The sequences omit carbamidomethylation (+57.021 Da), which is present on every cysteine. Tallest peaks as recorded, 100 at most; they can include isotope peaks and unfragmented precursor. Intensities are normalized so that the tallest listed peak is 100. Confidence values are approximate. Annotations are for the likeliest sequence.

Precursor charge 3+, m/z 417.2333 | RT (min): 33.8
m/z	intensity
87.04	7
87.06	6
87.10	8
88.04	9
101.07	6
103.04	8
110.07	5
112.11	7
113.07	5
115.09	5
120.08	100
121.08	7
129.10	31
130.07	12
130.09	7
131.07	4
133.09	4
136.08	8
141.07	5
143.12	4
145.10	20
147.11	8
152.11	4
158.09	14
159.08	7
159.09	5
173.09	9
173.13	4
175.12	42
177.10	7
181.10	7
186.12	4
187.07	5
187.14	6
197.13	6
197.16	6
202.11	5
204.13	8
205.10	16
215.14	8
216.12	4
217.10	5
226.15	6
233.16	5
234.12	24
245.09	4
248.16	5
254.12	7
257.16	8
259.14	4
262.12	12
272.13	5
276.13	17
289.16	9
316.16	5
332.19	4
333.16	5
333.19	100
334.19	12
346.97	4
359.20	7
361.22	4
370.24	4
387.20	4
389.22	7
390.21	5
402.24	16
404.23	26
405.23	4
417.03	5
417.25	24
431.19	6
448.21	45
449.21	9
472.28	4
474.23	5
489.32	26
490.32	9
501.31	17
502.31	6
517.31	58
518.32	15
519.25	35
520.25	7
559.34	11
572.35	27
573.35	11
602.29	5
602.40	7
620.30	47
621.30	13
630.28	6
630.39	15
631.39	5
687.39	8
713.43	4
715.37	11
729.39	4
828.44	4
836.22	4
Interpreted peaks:
| m/z | ion |
|---|---|
| 175.12 | y1+ |
| 333.19 | y3+ |
| 448.21 | y4+ |
| 519.25 | y5+ |
| 620.30 | y6+ |
| 186.12 | b2+ |
| 257.16 | b3+ |
| 404.23 | b4+ |
| 517.31 | b5+ |
| 630.39 | b6+ |
| 158.09 | y1-NH3+ |
| 259.14 | y2-NH3+ |
| 316.16 | y3-NH3+ |
| 431.19 | y4-NH3+ |
| 602.29 | y6-H2O+ |
| 715.37 | y7-H2O+ |
| 120.08 | b3-H2O++ |
| 387.20 | b4-NH3+ |
| 713.43 | b7-H2O+ |
| 489.32 | a5+ |
| 602.40 | a6+ |
| 141.07 | int. GT-H2O |
| 145.10 | int. TA-CO |
| 159.08 | int. GT |
| 173.09 | int. TA |
| 187.07 | int. AD |
| 187.14 | int. LT-CO |
| 197.13 | int. LT-H2O |
| 215.14 | int. LT |
| 276.13 | int. GAF |
| 332.19 | int. AFI |
| 389.22 | int. GAFI |
| 88.04 | immonium D |
| 334.19 | y3+ isotope |
| 405.23 | b4+ isotope |
| 449.21 | y4+ isotope |
| 490.32 | a5+ isotope |
| 518.32 | b5+ isotope |
| 520.25 | y5+ isotope |
| 621.30 | y6+ isotope |
| 631.39 | b6+ isotope |
Peptide: KGAFILTADGTR
Certainty: confident
Other candidates: -
Formula: C55H92N16O17; Theoretical neutral mass: 1248.6826 Da; Precursor error: -3.6 ppm; Matched intensity: 61%; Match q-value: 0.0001; Taxon: Nitrospira moscoviensis; Observed mass: 1248.678 Da; Stretches of unproven order: K1-G2, G10-T11
Looks chimeric with: NFAVIGGR, 2+, precursor 417.23. Ions: b2+ 262.12, y3+ 289.16, b3+ 333.16, y4+ 402.24, y5+ 501.31, y6+ 572.35

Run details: Biological source: Nitrospira moscoviensis. Cleavage enzyme: trypsin. Mass spectrometer: Q Exactive.